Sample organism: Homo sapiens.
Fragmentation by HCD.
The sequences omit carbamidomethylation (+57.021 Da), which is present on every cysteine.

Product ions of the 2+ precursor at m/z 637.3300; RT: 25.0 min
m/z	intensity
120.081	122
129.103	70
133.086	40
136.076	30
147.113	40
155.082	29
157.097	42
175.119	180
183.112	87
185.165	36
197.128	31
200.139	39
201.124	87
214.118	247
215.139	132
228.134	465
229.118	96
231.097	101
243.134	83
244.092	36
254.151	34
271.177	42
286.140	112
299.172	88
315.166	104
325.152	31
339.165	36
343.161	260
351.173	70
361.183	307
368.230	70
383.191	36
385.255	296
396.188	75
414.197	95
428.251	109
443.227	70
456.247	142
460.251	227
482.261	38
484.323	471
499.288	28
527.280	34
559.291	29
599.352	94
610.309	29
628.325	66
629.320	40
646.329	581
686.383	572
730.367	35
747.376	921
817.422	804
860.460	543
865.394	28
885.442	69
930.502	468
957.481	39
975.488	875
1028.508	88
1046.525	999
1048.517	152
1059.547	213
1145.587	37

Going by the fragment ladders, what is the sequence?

Converting the precursor at m/z 637.3300 (2+) to neutral mass gives 1272.645 Da.

y series | from C-terminus | start H2O + H+ (19.018):
y1 175.119: +156.101 = R
y ion 361.183: +186.064 = maybe W, or A + D, or E + G; order not shown
y ion 460.251: +99.068 = V
y ion 646.329: +186.078 = W
y ion 747.376: +101.047 = T
y ion 860.460: +113.084 = L/I
y ion 975.488: +115.028 = D
y ion 1046.525: +71.037 = A
y ion 1145.587: +99.062 = V
MH+ minus the last y ion: 128.07 = maybe Q, or A + G; order not shown

b ladder from the N-terminus, baseline proton = 1.007:
b ion 228.134: +227.127 = maybe A + R, or L/I + N, or Q + V; order not shown
b ion 299.172: +71.038 = A
b ion 414.197: +115.025 = D
b ion 527.280: +113.083 = L/I
b ion 628.325: +101.045 = T

So far the sequence reads <gap 128.07>VADLTWV<gap 186.064>R, with masses in place of the unread parts. Mass does not tell L from I, so L stands for either.

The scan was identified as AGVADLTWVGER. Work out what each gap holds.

- AG: calculated 128.059, observed 128.07
- GE: calculated 186.064, observed 186.064
Peptide mass: 1272.646 Da (calculated).

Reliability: 99%
Annotation:
- y(9), 1046.525
- y(6), 747.376
- y(8), 975.488
- y(5), 646.329
- y(7), 860.460
- b(3), 228.134
- y(3), 361.183
- int GVAD, 343.161
- y(4), 460.251
- y(1), 175.119
- int LT, 215.139
- int VAD, 286.140
- int DL, 229.118
- b(5), 414.197
- b(4), 299.172
- y(9)-H2O, 1028.508
- int DL-CO, 201.124
- b(5)-H2O, 396.188
- y(4)-NH3, 443.227
- int GV-CO, 129.103
- b(7), 628.325
- a(4), 271.177
- int GV, 157.097
- a(3), 200.139
- y(8)-H2O, 957.481
- y(10), 1145.587
- b(6), 527.280
- int LT-H2O, 197.128
- a(6), 499.288